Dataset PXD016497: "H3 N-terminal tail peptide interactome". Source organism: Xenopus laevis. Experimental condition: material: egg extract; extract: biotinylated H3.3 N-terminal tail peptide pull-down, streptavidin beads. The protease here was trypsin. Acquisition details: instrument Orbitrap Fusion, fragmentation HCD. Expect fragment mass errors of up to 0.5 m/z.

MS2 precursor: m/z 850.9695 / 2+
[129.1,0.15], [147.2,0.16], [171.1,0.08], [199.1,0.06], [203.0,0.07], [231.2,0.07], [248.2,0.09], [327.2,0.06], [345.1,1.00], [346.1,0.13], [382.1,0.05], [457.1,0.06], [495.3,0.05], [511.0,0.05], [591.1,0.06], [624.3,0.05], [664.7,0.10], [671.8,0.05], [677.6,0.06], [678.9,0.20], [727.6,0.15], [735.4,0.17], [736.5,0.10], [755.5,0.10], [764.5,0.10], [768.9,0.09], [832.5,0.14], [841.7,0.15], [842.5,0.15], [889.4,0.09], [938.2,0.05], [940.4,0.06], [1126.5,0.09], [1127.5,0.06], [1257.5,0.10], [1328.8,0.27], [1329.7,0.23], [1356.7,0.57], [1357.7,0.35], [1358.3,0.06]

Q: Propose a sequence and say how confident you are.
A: TEFNLRKPEAAVPTK
Confidence in the match: 99%
Next best: none

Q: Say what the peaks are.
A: {"345.1": "y_3", "1356.7": "b_12", "1357.7": "b_12 iso1", "1328.8": "a_12", "678.9": "b_12(2+)", "147.2": "y_1", "129.1": "y_1-H2O", "841.7": "prec-H2O(2+)", "1257.5": "b_11", "889.4": "b_7", "248.2": "y_2", "203.0": "a_2", "940.4": "y_9", "327.2": "y_3-H2O"}

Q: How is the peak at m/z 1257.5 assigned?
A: m/z: 1257.5 | Ion: b_11 | Description: the first 11 residues (TEFNLRKPEAA), charge 1+

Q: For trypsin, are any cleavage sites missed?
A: Number missed: 1, directly after R6.

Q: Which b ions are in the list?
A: b7, b11 and b12.

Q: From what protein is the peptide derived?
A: Intracellular hyaluronan-binding protein 4.L (habp4.L, Q6PB22), residues 303 to 317 (not unique: other genes encoding it, 1).